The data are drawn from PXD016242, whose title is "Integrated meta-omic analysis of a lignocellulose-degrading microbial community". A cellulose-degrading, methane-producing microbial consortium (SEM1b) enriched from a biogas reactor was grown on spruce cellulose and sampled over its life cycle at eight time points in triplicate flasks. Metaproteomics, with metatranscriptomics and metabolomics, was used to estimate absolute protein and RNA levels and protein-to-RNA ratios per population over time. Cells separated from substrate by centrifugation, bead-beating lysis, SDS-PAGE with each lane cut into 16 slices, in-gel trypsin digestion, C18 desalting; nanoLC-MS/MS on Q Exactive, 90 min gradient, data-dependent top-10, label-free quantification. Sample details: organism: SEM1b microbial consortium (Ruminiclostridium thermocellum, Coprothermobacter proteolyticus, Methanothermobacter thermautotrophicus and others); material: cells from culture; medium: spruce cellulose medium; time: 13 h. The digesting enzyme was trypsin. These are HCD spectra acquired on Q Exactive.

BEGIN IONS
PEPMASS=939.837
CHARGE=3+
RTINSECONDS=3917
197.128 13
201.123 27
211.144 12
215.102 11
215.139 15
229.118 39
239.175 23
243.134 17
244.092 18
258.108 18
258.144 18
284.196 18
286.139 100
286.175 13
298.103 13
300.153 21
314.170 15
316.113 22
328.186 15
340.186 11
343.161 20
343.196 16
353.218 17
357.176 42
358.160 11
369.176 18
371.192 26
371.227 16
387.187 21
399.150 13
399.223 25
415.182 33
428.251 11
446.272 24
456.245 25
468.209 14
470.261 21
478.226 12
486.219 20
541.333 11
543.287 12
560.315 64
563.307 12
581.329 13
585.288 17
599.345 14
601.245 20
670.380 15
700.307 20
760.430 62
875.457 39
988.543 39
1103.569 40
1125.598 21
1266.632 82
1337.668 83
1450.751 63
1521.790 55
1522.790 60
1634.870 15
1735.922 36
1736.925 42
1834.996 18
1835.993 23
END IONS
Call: AVIDGLEADVVTLALAYDIDSINK[Carbamidomethyl]NK
Confidence: moderate
Other possibilities: AVIDGLEADVVTLALAYDIDSINKNK[Carbamidomethyl] (very low)
Precursor neutral mass: 2816.489 Da
Interpreted peaks, taking the likeliest candidate: 286.139 is internal IDG, 1337.668 is y11, 1266.632 is y10, 560.315 is y4, 1450.751 is y12, 760.430 is y6, 1522.790 is y13 iso1, 1521.790 is y13, 1736.925 is y15 iso1, 1103.569 is y9, 875.457 is y7, 988.543 is y8, 229.118 is internal ID, 1735.922 is y15, 415.182 is internal DGLE, 201.123 is internal VT, 371.192 is internal GLEA, 456.245 is b5, 399.223 is b4, 446.272 is y3, 1835.993 is y16 iso1, 316.113 is internal EAD, 300.153 is internal GLE, 1834.996 is y16, 284.196 is b3, 243.134 is internal LE, 371.227 is a4, 215.139 is internal TL, 1634.870 is y14, 328.186 is internal VID, 314.170 is internal LEA, 286.175 is internal TLA, 298.103 is internal EAD-18, 197.128 is internal TL-18, 543.287 is y4-17, 428.251 is a5, 215.102 is internal DV